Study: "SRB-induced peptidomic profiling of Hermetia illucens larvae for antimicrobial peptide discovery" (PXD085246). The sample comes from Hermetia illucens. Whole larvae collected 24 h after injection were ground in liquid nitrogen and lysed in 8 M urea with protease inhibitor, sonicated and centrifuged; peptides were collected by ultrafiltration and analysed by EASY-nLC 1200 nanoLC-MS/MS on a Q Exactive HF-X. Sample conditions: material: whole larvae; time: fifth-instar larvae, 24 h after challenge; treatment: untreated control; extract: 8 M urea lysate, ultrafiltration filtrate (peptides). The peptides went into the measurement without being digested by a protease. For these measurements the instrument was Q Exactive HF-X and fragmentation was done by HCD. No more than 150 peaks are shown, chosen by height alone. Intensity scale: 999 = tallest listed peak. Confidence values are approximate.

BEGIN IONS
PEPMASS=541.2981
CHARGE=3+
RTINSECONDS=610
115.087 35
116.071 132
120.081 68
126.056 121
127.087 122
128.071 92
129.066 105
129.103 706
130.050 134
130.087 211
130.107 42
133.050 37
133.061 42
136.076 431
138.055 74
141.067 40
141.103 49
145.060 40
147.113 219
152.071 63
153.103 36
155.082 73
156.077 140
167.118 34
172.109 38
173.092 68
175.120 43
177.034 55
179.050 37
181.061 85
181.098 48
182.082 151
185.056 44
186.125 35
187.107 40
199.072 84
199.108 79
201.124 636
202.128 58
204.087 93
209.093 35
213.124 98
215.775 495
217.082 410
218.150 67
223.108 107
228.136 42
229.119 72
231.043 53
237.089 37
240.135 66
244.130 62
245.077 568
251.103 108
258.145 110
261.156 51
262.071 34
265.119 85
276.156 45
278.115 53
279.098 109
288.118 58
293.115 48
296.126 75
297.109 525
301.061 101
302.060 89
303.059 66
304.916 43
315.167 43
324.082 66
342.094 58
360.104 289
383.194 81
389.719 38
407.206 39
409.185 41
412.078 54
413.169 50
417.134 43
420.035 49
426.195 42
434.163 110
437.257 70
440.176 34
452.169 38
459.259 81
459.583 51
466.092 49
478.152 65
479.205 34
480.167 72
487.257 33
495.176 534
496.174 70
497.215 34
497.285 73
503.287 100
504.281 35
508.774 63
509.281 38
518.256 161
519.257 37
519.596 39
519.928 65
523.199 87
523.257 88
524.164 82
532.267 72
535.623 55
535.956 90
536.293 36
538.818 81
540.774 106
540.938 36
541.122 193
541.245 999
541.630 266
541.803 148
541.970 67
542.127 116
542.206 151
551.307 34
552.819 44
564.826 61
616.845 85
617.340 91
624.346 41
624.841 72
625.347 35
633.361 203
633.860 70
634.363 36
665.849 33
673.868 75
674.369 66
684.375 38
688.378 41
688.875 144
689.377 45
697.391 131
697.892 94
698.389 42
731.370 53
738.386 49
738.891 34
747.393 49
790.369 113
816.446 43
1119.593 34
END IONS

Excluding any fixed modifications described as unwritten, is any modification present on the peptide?
Nope.

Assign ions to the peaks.
y1 at 147.113 | y2 at 276.156 | y5 at 518.256 | y7 at 731.370 | y10++ at 564.826 | y11++ at 633.361 | y12++ at 697.391 | b2 at 229.119 | b6++ at 389.719 | b8++ at 503.287 | b9++ at 552.819 | b11++ at 616.845 | b12++ at 673.868 | b13++ at 738.386 | y1-H2O at 129.103 | y1-NH3 at 130.087 | y2-H2O at 258.145 | y11-H2O++ at 624.346 | y11-NH3++ at 624.841 | y12-H2O++ at 688.378 | y12-NH3++ at 688.875 | b7-H2O++ at 437.257 | a2 at 201.124 | parent-NH3+++ at 535.623 | internal VGA at 228.136 | y1-H2O isotope at 130.107 | a2 isotope at 202.128 | y5 isotope at 519.257 | parent-NH3+++ isotope at 535.956 | parent-NH3+++ 2nd isotope at 536.293 | y11-NH3++ isotope at 625.347 | y11++ isotope at 633.860 | y11++ 2nd isotope at 634.363 | b12++ isotope at 674.369 | y12-NH3++ isotope at 689.377 | y12++ isotope at 697.892 | y12++ 2nd isotope at 698.389 | b13++ isotope at 738.891

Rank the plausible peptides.
1) DIQHRKLNVGANEK (99%)

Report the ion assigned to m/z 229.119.
The peak at m/z 229.119 is b2: the first 2 residues (DI), charge 1+.

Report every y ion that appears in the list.
y1, y2, y5, y7, y10, y11 and y12.

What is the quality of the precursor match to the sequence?
The calculated m/z is 541.2971, so the error is +1.8 ppm.

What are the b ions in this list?
b2, b6, b8, b9, b11, b12 and b13.